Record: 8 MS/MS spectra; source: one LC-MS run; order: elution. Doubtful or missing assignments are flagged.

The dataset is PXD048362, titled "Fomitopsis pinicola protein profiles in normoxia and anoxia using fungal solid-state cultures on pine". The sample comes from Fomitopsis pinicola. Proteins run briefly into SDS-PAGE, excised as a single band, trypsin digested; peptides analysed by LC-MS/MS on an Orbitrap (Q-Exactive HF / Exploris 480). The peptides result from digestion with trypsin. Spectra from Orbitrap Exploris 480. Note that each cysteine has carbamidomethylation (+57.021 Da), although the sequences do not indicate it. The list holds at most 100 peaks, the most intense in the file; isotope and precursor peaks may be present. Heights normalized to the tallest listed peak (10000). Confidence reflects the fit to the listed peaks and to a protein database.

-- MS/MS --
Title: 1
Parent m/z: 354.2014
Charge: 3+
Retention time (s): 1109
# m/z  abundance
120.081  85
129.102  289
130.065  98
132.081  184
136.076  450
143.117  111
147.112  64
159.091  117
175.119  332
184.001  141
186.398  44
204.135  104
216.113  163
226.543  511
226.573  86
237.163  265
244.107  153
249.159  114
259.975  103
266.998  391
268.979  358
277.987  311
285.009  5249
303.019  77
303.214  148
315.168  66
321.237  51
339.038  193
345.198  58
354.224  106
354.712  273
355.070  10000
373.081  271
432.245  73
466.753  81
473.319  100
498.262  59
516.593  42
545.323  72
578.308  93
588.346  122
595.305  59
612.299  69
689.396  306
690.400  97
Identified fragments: 175.119: y1 +R, 303.214: y2 +K, 473.319: y4 +GL, 237.163: y4^2, 588.346: y5 +D, 689.396: y6 +T, 345.198: y6^2, 466.753: y8^2 +GW, 159.091: imm. W, 690.400: y6+i
Ranked matches:
* KGWTDGLKR, probability 0.90
Chemical formula: C47H77N15O13
Neutral mass: 1059.582 Da

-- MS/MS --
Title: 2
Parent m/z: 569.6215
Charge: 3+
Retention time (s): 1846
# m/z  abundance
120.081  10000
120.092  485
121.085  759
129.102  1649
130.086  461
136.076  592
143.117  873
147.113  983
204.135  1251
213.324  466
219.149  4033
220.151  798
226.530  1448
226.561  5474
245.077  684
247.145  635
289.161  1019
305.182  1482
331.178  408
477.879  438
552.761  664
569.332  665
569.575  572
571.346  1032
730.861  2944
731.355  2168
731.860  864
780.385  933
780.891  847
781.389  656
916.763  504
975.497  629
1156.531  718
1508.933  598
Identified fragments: 147.113: y1 +K, 204.135: y2 +G, 305.182: y3 +T, 975.497: y8, 730.861: y12^2, 780.385: y13^2 +V, 247.145: b2 +FV, 129.102: y1-H2O, 130.086: y1-NH3, 219.149: a2, 245.077: internal DE, 120.081: imm. F, 136.076: imm. Y, 121.085: imm. F+i, 220.151: a2+i, 780.891: y13^2+i, 781.389: y13^2+2i
Ranked matches:
* FVDELQHRDYVTGK, probability 0.90
Chemical formula: C76H115N21O24
Neutral mass: 1705.843 Da

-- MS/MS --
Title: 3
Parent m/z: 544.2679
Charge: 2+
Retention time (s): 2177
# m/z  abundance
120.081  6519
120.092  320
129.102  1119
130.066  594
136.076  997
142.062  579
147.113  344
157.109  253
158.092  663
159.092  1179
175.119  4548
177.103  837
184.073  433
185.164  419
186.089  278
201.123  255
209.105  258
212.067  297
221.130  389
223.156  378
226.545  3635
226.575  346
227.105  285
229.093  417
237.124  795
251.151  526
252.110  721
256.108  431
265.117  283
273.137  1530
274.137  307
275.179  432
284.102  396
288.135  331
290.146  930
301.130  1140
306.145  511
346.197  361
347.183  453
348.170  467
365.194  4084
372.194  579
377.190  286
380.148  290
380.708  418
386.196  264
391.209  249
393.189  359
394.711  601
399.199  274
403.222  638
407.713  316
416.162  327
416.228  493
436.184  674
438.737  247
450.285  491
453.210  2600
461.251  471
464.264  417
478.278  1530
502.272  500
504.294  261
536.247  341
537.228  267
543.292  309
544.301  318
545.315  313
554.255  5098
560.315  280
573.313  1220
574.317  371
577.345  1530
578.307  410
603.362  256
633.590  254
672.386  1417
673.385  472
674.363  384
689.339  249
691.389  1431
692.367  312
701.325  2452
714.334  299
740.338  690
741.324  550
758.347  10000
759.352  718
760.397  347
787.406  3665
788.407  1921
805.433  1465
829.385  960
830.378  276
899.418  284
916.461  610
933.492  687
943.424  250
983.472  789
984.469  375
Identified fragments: 175.119: y1 +R, 502.272: y4 +NNV, 573.313: y5 +A, 672.386: y6 +V, 787.406: y7 +D, 301.130: b2 +NW, 416.162: b3 +D, 157.109: y1-H2O, 158.092: y1-NH3, 284.102: b2-NH3, 273.137: a2, 159.092: imm. W, 574.317: y5+i, 673.385: y6+i, 788.407: y7+i
Ranked matches:
* NWDVANNVR, probability 0.99
Chemical formula: C46H70N16O15
Neutral mass: 1086.521 Da

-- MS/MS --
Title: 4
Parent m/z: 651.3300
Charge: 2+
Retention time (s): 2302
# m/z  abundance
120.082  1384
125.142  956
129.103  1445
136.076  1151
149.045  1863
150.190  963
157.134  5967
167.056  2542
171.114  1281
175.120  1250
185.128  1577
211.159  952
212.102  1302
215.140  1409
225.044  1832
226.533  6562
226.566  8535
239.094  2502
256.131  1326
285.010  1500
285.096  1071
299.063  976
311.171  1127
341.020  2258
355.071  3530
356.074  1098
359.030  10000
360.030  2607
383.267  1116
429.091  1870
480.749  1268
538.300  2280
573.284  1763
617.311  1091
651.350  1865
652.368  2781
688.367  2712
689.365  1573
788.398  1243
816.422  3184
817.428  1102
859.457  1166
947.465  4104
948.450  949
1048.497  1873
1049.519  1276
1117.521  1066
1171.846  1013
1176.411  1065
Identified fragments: 175.120: y1 +R, 688.367: y6, 816.422: y7 +Q, 947.465: y8 +M, 1048.497: y9 +T, 573.284: y10^2 +P, 129.103: a2, 689.365: y6+i, 817.428: y7+i
Ranked matches:
* VGPTMQADEVVR, probability 0.99
Chemical formula: C54H92N16O19S
Neutral mass: 1300.645 Da

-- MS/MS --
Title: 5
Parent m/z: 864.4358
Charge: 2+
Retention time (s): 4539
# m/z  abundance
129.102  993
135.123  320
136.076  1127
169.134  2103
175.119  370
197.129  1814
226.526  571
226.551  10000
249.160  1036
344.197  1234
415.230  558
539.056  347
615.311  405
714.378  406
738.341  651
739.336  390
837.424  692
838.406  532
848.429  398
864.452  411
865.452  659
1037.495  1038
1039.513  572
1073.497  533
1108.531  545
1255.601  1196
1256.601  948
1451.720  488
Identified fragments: 738.341: y6, 1037.495: y9 +AEV, 1108.531: y10 +A, 1255.601: y11 +F, 1451.720: y13 +PV, 129.102: y1-H2O, 249.160: a2, 344.197: internal PVF, 136.076: imm. Y, 1256.601: y11+i
Ranked matches:
* YIPVFAAEVYDQNAK, probability 0.90
Chemical formula: C81H118N18O24
Neutral mass: 1726.857 Da

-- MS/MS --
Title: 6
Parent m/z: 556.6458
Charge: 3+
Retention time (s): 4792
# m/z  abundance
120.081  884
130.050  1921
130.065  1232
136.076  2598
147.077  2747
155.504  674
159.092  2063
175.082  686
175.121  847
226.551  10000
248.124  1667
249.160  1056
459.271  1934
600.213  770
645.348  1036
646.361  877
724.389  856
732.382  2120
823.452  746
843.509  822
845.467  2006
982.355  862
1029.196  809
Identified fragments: 175.121: y1 +R, 459.271: y4 +GVQ, 645.348: y5 +W, 732.382: y6 +S, 845.467: y7 +I, 724.389: b8, 159.092: imm. W
Ranked matches:
* LGASPAQVVISWGVQR, probability 0.90
Chemical formula: C75H122N22O21
Neutral mass: 1666.916 Da

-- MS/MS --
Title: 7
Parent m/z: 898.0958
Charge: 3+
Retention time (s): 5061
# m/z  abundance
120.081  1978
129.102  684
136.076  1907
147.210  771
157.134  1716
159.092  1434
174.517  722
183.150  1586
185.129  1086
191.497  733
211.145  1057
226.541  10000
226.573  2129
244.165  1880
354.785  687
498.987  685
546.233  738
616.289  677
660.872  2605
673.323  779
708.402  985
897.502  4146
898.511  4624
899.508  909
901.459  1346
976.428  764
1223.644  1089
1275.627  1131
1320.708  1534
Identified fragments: 244.165: y2 +PK, 673.323: y6, 185.129: b2 +AI, 1275.627: b11, 129.102: y1-H2O, 157.134: a2, 120.081: imm. F, 136.076: imm. Y, 159.092: imm. W
Ranked matches:
* AIDYLNTRDNVYVFDGYAGWDPK, probability 0.60
Neutral mass: 2691.266 Da

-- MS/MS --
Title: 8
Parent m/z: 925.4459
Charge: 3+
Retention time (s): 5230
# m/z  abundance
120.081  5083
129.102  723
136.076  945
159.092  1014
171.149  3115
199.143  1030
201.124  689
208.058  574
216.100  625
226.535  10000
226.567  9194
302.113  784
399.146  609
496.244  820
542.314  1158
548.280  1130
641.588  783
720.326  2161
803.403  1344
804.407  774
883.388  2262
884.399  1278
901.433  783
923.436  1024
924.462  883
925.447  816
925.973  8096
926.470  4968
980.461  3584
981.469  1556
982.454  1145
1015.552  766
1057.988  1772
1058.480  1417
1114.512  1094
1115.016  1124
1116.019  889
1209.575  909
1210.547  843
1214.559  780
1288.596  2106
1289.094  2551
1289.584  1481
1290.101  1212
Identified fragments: 548.280: y5, 720.326: y7 +GD, 883.388: y8 +Y, 982.454: y9 +V, 1214.559: y11 +MT, 1057.988: y19^2, 1114.512: y20^2 +I, 1288.596: y23^2 +SNF, 199.143: b2 +VV, 171.149: a2, 925.447: precursor^3, 120.081: imm. F, 136.076: imm. Y, 884.399: y8+i, 1115.016: y20^2+i, 1289.094: y23^2+i
Ranked matches:
* VVSNFIMQALRGEDMTVYGDGSQTR, probability 0.90
Chemical formula: C117H188N34O40S2
Neutral mass: 2773.316 Da